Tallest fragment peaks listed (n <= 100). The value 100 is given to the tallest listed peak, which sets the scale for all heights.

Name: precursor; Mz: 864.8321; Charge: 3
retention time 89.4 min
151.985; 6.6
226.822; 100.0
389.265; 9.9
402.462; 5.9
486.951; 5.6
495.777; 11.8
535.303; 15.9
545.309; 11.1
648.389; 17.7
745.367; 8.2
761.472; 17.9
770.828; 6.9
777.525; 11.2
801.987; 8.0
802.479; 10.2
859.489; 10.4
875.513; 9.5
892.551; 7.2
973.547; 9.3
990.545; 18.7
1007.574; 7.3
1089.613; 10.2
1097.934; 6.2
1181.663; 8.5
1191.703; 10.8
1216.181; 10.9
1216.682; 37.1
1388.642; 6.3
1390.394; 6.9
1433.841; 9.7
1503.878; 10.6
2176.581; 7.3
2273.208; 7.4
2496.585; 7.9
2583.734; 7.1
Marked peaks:
* 777.53 = y4
* 389.27 = y4++
* 892.55 = y5 +D
* 1007.57 = y6 +D
* 1191.70 = y8 +AL
* 1503.88 = y12
* 859.49 = y14++ +DV
* 535.30 = b2 +(tmtpro)-TE
* 648.39 = b3 +L
* 761.47 = b4 +L
* 875.51 = b5 +N
* 990.55 = b6 +D
* 1089.61 = b7 +V
* 495.78 = y6-NH3++
Likeliest peptide: (tmtpro)-TELLNDVAGALALDDK(tmtpro)LGR [99%]
Molecular formula: C101[13C]14H196N26[15N]4O36
Explained intensity: 37%
Measured neutral mass: 2591.474 Da

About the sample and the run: Digestion of the proteins employed trypsin. For these measurements the instrument was Orbitrap Fusion Lumos.